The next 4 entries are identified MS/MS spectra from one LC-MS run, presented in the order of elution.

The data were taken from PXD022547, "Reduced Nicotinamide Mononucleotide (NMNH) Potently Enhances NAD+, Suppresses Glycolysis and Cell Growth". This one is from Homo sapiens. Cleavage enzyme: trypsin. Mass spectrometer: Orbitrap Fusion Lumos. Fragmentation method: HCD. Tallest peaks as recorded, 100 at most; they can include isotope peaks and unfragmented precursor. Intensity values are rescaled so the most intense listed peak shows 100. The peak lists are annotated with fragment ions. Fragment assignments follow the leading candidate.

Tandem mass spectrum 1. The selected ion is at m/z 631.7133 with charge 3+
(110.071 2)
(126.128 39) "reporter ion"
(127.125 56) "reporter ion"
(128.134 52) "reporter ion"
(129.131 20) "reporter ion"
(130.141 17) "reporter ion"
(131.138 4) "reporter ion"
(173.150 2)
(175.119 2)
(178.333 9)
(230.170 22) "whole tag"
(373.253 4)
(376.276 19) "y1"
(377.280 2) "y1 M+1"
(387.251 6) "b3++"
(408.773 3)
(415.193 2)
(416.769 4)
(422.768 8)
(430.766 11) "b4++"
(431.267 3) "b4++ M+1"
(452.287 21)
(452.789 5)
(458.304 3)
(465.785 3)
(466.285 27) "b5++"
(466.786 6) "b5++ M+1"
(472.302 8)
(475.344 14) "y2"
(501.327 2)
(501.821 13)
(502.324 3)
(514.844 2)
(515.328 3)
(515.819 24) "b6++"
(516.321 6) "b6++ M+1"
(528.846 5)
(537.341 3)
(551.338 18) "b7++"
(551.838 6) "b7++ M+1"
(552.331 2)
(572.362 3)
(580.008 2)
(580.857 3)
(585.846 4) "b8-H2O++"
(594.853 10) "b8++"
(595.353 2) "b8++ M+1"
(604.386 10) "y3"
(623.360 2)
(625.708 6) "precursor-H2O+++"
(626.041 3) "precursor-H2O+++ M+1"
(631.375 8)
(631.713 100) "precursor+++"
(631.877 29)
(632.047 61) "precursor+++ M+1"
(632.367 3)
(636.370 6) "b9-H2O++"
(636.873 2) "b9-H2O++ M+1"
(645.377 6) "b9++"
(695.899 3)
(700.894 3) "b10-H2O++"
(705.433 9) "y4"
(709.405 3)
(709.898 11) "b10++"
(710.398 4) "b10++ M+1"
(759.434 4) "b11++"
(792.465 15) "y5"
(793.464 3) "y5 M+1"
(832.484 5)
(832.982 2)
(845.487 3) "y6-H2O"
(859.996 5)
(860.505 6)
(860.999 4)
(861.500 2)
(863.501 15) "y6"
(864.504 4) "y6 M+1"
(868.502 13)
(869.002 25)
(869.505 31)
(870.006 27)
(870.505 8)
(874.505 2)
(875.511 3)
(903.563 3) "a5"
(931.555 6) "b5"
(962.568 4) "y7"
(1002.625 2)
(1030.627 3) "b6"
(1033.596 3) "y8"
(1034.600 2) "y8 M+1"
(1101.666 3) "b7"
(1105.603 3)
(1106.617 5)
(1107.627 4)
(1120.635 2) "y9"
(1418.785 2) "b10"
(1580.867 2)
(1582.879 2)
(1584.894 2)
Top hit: [TMT6plex]-GK[TMT6plex]ESAVASTEVK[TMT6plex]
Estimated confidence: 0.99
Mods: a TMT 6/10/11-plex tag on the N-terminus, a TMT 6/10/11-plex tag on K2 and a TMT 6/10/11-plex tag on K12
Chemical formula: C74[13C]12H148N17[15N]3O26
Calculated mass: 1892.1187 Da
Mass error: -0.3 ppm
Cleavages seen: 9 of 11
Protein match: Histone deacetylase 4 (HDAC4, P56524)
Measured neutral mass: 1892.118 Da

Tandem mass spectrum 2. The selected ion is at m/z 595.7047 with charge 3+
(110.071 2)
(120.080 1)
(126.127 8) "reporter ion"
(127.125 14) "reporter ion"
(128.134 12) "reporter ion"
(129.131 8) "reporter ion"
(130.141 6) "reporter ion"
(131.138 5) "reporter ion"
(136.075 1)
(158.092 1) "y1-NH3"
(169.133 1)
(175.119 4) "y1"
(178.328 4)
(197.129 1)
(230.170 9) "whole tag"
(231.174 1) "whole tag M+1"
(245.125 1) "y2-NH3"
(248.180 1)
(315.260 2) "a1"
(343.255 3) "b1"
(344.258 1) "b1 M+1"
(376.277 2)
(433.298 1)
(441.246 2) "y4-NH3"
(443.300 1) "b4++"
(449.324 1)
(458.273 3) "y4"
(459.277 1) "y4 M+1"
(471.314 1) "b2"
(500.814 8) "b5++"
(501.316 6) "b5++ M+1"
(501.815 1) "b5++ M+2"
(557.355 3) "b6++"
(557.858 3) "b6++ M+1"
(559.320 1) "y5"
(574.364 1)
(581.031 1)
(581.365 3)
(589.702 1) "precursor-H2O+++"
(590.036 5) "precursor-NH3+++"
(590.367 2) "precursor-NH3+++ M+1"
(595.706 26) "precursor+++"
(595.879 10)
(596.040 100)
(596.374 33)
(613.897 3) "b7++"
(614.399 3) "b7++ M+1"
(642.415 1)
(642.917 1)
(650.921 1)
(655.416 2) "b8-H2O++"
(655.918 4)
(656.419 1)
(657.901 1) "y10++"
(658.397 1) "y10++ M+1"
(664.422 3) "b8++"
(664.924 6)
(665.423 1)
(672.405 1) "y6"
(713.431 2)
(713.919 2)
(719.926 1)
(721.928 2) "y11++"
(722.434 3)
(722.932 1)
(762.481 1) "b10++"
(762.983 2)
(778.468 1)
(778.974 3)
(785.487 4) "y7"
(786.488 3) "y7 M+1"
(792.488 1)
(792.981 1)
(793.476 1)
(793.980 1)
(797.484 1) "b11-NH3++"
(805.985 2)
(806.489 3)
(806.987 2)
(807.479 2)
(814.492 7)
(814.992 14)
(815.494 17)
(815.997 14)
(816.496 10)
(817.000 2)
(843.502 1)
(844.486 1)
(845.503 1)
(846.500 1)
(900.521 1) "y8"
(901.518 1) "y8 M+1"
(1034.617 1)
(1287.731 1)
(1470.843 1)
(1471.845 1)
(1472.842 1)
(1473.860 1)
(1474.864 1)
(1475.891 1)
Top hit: [TMT6plex]-IQGK[TMT6plex]DLLTPVSR
Estimated confidence: 0.99
Mods: a TMT 6/10/11-plex tag on the N-terminus and a TMT 6/10/11-plex tag on K4
Chemical formula: C74[13C]8H143N19[15N]2O22
Calculated mass: 1784.0926 Da
Mass error: -0.2 ppm
Cleavages seen: 9 of 11
Protein match: Alpha-ketoglutarate-dependent dioxygenase FTO (FTO, Q9C0B1)
Measured neutral mass: 1784.092 Da

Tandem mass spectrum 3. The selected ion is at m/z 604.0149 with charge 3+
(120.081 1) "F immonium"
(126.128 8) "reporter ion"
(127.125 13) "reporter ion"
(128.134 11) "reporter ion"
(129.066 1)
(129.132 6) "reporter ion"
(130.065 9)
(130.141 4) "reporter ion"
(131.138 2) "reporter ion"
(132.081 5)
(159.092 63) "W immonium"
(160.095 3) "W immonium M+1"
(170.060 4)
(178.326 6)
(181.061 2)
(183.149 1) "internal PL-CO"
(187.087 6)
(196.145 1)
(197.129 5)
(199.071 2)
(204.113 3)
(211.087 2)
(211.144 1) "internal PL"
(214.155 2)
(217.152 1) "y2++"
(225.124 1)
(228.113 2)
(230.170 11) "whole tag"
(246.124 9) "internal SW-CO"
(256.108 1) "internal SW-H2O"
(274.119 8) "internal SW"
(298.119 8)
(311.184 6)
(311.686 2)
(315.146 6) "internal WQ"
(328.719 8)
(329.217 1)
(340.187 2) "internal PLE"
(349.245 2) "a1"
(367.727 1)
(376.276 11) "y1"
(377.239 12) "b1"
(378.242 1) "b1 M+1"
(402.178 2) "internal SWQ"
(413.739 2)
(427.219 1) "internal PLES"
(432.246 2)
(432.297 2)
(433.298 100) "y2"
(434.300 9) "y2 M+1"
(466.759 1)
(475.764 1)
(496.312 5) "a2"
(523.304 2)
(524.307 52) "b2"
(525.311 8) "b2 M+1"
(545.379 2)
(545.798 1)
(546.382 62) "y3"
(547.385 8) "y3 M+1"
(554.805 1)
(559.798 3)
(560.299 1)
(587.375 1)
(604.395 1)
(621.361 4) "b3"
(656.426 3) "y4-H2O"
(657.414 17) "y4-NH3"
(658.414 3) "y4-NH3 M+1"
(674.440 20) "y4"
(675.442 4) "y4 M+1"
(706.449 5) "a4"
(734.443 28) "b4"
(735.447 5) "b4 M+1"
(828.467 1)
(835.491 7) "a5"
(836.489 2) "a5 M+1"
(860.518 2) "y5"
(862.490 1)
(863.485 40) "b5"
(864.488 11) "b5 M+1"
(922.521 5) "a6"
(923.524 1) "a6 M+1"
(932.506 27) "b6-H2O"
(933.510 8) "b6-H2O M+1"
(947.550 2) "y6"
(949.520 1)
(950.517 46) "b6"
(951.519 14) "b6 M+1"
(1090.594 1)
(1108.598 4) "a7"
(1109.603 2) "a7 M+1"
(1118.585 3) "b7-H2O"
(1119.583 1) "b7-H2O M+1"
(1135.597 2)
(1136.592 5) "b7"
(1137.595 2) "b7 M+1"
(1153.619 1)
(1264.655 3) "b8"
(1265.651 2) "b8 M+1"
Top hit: [TMT6plex]-FFPLESWQIGK[TMT6plex]
Estimated confidence: 0.99
Mods: a TMT 6/10/11-plex tag on the N-terminus and a TMT 6/10/11-plex tag on K11
Chemical formula: C83[13C]8H134N16[15N]2O20
Calculated mass: 1809.0231 Da
Mass error: -0.1 ppm
Cleavages seen: 10 of 10
Protein match: D-dopachrome decarboxylase (DDT, P30046)
Measured neutral mass: 1809.023 Da

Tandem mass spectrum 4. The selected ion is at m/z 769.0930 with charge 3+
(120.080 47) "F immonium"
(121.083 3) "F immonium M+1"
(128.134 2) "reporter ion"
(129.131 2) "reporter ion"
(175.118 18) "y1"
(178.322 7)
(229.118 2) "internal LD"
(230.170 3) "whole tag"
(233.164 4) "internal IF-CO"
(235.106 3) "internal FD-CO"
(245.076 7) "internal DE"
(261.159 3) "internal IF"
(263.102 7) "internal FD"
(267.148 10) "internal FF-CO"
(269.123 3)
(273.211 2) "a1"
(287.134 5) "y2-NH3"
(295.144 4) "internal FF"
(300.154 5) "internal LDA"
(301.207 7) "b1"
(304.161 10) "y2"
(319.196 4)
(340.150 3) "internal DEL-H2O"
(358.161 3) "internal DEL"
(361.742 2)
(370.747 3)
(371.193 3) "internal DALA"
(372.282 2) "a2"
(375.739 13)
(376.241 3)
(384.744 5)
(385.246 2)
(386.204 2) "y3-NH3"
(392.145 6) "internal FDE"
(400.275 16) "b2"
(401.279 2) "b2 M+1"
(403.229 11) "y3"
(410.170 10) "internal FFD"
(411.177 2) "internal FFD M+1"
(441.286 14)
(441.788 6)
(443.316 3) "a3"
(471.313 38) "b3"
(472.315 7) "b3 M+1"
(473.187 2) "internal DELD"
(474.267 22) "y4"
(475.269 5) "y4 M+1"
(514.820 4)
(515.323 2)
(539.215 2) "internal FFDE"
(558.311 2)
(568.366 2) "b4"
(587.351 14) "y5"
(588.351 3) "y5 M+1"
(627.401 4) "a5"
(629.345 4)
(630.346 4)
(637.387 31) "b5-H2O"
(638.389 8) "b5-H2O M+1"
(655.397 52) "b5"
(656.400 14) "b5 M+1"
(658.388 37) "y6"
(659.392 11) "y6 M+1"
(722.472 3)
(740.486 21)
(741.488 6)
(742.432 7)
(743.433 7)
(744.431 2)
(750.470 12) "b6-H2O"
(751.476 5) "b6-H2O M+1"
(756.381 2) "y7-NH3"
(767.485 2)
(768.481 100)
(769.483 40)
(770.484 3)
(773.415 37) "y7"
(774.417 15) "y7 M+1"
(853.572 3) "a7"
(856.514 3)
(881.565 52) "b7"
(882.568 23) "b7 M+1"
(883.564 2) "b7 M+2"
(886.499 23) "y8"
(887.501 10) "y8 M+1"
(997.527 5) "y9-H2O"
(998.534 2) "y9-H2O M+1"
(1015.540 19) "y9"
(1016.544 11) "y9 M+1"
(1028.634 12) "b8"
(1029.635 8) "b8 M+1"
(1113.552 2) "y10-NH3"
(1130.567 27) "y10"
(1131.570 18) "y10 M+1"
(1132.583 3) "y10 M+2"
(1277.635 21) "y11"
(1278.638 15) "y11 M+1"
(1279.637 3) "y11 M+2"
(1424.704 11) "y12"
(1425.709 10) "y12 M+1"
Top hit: [TMT6plex]-AVAPSIIFFDELDALAVER
Estimated confidence: 0.99
Mods: a TMT 6/10/11-plex tag on the N-terminus
Chemical formula: C104[13C]4H170N23[15N]O31
Calculated mass: 2304.2568 Da
Mass error: +0.1 ppm
Cleavages seen: 17 of 18
Protein match: ATPase family gene 2 protein homolog A (AFG2A, Q8NB90)
Measured neutral mass: 2304.257 Da